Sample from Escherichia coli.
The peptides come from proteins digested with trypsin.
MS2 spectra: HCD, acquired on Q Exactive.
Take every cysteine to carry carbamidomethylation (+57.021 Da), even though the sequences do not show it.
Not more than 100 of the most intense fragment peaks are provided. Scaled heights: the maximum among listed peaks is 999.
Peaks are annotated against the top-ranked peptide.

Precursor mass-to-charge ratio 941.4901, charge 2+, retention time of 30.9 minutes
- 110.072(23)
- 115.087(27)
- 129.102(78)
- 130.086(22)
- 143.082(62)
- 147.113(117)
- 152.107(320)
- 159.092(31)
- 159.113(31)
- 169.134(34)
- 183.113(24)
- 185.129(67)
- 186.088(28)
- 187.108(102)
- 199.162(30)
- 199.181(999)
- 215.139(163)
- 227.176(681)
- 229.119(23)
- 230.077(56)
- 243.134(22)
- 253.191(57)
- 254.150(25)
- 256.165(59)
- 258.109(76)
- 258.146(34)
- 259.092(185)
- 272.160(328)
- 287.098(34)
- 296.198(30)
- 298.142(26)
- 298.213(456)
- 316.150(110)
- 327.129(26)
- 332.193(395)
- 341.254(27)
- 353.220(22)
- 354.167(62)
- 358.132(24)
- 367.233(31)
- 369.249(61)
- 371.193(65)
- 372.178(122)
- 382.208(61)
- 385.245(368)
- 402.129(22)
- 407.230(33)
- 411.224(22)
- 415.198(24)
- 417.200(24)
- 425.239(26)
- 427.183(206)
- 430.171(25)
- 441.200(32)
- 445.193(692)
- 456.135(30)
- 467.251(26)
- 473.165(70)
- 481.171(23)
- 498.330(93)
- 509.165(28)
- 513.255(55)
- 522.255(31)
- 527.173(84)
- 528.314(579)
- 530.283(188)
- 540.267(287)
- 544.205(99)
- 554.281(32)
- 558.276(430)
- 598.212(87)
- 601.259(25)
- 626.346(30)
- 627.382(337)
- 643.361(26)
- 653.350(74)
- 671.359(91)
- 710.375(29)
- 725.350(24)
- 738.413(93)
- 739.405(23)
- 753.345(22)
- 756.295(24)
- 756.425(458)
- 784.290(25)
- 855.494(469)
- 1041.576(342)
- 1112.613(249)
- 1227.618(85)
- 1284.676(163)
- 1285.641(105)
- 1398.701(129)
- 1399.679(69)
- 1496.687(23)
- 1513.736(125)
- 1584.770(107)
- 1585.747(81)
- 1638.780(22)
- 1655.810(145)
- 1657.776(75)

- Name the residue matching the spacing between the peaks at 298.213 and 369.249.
  The gap comes to 71.036. The residue that fits is alanine (A), residue mass 71.037.

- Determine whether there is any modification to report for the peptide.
  Yes, it carries crotonylation on K14.

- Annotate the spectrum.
  199.181 -> a2+, 227.176 -> b2+, 528.314 -> y4+, 855.494 -> y7+, 756.425 -> y6+, 298.213 -> b3+, 332.193 -> y3+, 1041.576 -> y8+, 627.382 -> y5+, 1112.613 -> y9+, 1655.810 -> y15+, 1398.701 -> y12+, 1513.736 -> y13+, 147.113 -> y1+, 1584.770 -> y14+, 738.413 -> y6-H2O+, 129.102 -> y1-H2O+, 258.109 -> internal AAD, 185.129 -> internal IA, 371.193 -> internal IAAD, 143.082 -> internal AA, 382.208 -> internal K[+68.0262]GQ, 369.249 -> b4+, 256.165 -> internal IAA, 230.077 -> internal DN, 287.098 -> internal DNG, 258.146 -> y2-NH3+, 407.230 -> internal EVK[+68.0262]-H2O, 159.092 -> immonium W, 296.198 -> internal VK[+68.0262], 186.088 -> internal GQ, 115.087 -> internal AA-CO, 341.254 -> a4+, 425.239 -> internal EVK[+68.0262], 430.171 -> internal GDAW, 254.150 -> internal K[+68.0262]G, 415.198 -> internal WVE, 229.119 -> internal VE, 739.405 -> y6-NH3+, 402.129 -> internal DNGD, 353.220 -> internal VK[+68.0262]G, 130.086 -> y1-NH3+, 753.345 -> b8-NH3+, 1638.780 -> y15-NH3+

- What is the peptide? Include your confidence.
  IIAADNGDAWVEVK[+68.0262]GQK [0.99]

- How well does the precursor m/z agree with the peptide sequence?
  With a calculated m/z of 941.4889, the error comes to +1.3 ppm.

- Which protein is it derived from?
  Chaperone protein DnaK (dnaK, P0A6Z0), residues 93 to 109.

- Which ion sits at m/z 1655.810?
  m/z 1655.810 is assigned as y15+, that is, the last 15 residues (AADNGDAWVEVKGQK), charge 1+.